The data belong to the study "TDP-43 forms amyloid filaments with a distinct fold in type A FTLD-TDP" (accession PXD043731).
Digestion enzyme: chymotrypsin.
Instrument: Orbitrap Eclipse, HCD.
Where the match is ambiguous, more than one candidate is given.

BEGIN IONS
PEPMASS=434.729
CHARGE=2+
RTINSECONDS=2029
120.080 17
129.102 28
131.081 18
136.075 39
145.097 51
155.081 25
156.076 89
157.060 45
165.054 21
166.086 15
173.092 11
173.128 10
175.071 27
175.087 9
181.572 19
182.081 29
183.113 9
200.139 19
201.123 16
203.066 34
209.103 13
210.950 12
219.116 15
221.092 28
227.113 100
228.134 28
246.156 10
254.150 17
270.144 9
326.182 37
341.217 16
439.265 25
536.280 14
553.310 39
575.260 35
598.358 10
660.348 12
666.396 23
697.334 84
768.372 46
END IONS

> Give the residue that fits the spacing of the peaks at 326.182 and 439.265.
The difference is 113.083, which corresponds to leucine or isoleucine (L/I), residue mass 113.084.

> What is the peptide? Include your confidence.
SDLNLVAH [99%]

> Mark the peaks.
- y2, 227.113
- y1, 156.076
- y5, 553.310
- y3, 326.182
- b2, 203.066
- a2, 175.071
- y4, 439.265
- y6, 666.396
- int(LNL), 341.217
- y5-17, 536.280
- y2-18, 209.103

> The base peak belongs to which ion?
What appears at m/z 227.113 is y2, namely the last 2 residues (AH), charge 1+.

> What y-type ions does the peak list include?
y1, y2, y3, y4, y5 and y6.